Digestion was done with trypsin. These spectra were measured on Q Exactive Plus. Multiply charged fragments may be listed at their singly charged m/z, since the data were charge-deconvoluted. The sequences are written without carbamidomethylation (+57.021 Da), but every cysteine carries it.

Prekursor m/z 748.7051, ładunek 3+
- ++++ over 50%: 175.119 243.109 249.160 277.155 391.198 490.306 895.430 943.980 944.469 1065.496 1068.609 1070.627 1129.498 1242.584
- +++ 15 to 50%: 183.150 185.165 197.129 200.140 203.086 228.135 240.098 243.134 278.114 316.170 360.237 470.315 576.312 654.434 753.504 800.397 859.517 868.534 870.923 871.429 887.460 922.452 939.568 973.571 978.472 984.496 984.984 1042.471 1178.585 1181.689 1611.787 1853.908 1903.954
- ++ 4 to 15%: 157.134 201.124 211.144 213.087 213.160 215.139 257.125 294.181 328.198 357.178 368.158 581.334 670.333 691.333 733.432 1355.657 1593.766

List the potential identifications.
LYNIEQQLLSM(+15.99)FGDTDGKR (99%)

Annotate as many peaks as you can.
175.119 (y1) | 249.160 (a2) | 277.155 (b2) | 357.178 (int NIE) | 360.237 (y3) | 391.198 (b3) | 576.312 (y5) | 691.333 (y6) | 870.923 (y15(2+)) | 871.429 (b7-18) | 895.430 (y8) | 978.472 (y9-64) | 984.496 (y17(2+)) | 1042.471 (y9) | 1065.496 (y10-64) | 1129.498 (y10) | 1178.585 (y11-64) | 1242.584 (y11) | 1355.657 (y12) | 1593.766 (y14-18) | 1611.787 (y14) | 1853.908 (y16) | 1903.954 (y17-64)

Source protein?
Dyp-type peroxidase (HWQ14_11595, A0A7H8UED5), residues 255 to 273 (other genes whose proteins hold it: 7).

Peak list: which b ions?
b2 and b3.

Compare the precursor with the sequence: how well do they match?
Theoretical m/z = 748.7037, thus error = +1.9 ppm.